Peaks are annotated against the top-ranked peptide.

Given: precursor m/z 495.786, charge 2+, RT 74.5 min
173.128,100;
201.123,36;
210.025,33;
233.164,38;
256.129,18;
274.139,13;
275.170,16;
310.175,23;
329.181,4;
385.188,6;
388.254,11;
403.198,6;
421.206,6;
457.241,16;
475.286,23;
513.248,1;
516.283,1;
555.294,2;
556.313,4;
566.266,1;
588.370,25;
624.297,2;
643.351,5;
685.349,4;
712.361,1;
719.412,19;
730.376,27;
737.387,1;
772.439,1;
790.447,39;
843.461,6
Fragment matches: 275.170: y3 +GAK | 388.254: y4 +L | 475.286: y5 +S | 588.370: y6 +L | 719.412: y7 +M | 790.447: y8 +A | 201.123: b2 +SL | 403.198: b4 +AM | 516.283: b5 +L | 772.439: y8-H2O | 385.188: b4-H2O | 173.128: a2 | 329.181: int(SLGA)
Assignment: SLAMLSLGAK (prob. 99%)
PTMs: none; Formula: C43H79N11O13S; Calculated mass: 989.5580 Da; Bonds covered: 6 of 9; Protein match: Alpha-1-antitrypsin homolog (LOC106608112, A0A1S3SAE4); Location: 94-103; Organism: Salmo salar; Residues the ladder does not order: S1-L2, G8-K10

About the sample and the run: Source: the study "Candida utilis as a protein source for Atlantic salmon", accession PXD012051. Species sampled: Salmo salar. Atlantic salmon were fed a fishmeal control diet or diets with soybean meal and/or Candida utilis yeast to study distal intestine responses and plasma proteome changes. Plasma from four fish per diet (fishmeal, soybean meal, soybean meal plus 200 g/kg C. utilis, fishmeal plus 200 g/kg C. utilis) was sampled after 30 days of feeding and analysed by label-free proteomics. Conditions of this sample: material: blood plasma. The proteins had been digested by trypsin. Acquired on Q Exactive.